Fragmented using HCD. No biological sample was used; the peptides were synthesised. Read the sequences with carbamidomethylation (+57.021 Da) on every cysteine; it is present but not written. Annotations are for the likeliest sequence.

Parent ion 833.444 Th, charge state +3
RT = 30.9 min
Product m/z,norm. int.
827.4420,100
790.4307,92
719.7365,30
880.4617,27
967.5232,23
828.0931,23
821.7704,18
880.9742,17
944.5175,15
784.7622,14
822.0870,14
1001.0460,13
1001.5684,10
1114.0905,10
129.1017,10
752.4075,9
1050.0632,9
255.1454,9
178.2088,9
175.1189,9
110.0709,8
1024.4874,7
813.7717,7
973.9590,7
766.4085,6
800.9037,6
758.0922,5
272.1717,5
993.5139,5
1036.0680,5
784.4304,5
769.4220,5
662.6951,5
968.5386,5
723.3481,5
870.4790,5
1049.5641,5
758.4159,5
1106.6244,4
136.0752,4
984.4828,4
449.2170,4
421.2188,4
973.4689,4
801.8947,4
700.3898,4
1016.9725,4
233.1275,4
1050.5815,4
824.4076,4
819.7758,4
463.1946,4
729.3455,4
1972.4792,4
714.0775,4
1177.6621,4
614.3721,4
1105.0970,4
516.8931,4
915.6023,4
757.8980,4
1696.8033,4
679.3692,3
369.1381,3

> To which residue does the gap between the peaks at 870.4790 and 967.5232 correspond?
A residue mass of 97.0528, that of proline (P), matches the observed gap of 97.0442.

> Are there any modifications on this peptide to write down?
No modifications to list.

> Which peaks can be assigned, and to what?
827.4420: p-H2O³⁺, 790.4307: y20³⁺, 719.7365: y18³⁺, 880.4617: y15²⁺, 967.5232: y8, 944.5175: y16²⁺, 1001.0460: y17²⁺, 1114.0905: b19²⁺, 1050.0632: b18²⁺, 255.1454: y2-NH3, 175.1189: y1, 766.4085: b13²⁺, 272.1717: y2, 993.5139: b17²⁺, 870.4790: y7, 1106.6244: y9-NH3, 136.0752: immonium Y, 1177.6621: y10-NH3, 614.3721: y5, 1105.0970: b19-H2O²⁺, 757.8980: b13-NH3²⁺, 679.3692: y11²⁺

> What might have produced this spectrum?
EPDRIKPSAFYARPQQTIQPR [99%]